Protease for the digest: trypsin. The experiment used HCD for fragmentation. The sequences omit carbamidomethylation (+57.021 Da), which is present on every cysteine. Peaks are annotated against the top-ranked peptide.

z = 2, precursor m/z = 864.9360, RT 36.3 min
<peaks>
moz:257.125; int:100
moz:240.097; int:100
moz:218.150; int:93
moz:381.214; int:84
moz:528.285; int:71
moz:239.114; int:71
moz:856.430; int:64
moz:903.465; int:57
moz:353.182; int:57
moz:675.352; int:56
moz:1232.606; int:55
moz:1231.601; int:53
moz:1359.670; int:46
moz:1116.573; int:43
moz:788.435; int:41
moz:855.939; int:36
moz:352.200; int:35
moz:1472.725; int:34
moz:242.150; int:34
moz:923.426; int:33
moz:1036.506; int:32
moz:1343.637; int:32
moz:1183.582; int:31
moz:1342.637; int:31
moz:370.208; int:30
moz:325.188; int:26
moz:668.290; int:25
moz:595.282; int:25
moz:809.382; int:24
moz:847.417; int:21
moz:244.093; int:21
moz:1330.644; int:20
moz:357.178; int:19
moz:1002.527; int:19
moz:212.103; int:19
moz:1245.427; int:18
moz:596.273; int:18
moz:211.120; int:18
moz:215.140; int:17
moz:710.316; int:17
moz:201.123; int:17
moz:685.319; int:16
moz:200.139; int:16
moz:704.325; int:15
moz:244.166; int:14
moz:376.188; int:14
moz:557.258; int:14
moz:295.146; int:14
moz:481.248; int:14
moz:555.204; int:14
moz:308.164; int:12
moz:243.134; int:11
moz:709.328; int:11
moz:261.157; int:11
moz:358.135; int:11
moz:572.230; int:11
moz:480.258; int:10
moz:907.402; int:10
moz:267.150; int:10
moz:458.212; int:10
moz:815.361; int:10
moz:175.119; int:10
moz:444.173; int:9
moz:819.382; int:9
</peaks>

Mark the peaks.
y(2) at 218.150 | y(3) at 381.214 | y(4) at 528.285 | y(5) at 675.352 | y(6) at 788.435 | y(7) at 903.465 | y(8) at 1002.527 | y(9) at 1116.573 | y(10) at 1231.601 | y(11) at 1359.670 | y(12) at 1472.725 | b(2) at 257.125 | b(3) at 370.208 | y(2)-H2O at 200.139 | y(2)-NH3 at 201.123 | y(11)-NH3 at 1342.637 | b(2)-H2O at 239.114 | b(2)-NH3 at 240.097 | b(3)-H2O at 352.200 | b(3)-NH3 at 353.182 | b(4)-H2O at 480.258 | b(4)-NH3 at 481.248 | b(5)-H2O at 595.282 | b(5)-NH3 at 596.273 | b(6)-H2O at 709.328 | b(6)-NH3 at 710.316 | b(7)-NH3 at 809.382 | b(8)-H2O at 923.426 | b(9)-H2O at 1036.506 | b(10)-H2O at 1183.582 | b(11)-H2O at 1330.644 | precursor-H2O^2 at 855.939 | precursor-NH3^2 at 856.430 | internal-QI at 242.150 | internal-QD at 244.093 | internal-FF-CO at 267.150 | internal-FF at 295.146 | internal-IQD at 357.178 | internal-QDN at 358.135 | internal-DLF at 376.188 | internal-DNVD at 444.173 | y(10) 13C at 1232.606 | y(11)-NH3 13C at 1343.637

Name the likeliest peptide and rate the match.
- QQIQDNVDLFFYAK (firm)

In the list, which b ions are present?
b2 and b3.